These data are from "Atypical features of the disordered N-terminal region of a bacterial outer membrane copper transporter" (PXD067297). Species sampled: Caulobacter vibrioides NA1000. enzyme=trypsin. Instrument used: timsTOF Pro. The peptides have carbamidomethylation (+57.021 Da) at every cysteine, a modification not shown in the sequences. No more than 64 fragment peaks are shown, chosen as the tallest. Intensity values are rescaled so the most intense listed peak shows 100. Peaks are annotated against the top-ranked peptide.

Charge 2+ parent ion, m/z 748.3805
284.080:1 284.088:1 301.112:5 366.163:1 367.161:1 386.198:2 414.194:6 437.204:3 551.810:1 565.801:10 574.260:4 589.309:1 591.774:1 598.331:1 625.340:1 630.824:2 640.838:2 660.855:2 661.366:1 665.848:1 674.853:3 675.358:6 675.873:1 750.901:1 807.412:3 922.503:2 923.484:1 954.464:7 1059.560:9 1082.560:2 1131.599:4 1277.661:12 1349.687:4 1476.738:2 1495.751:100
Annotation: b3-NH3 (284.088); b3 (301.112); y3 (366.163); b4 (414.194); y4 (437.204); b11(2+) (565.801); y5 (574.260); internal PSPVHA (589.309); y11(2+) (598.331); b12-NH3(2+) (630.824); b13-H2O(2+) (665.848); b13(2+) (674.853); b9 (922.503); y9 (954.464); b10 (1059.560); y10 (1082.560); b12 (1277.661); p (1495.751)
Peptide call: GQDLKPSPVHAFAE
Chance of being right: 0.99
PTMs: none; Chemical formula: C67H102N18O21; Precursor error: -0.2 ppm; Matched intensity: 82%; Bond coverage: 8 of 13; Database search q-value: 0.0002; Organism: Caulobacter vibrioides; Measured neutral mass: 1494.746 Da; Residues whose order the peaks leave open: G1-D3, P6-V9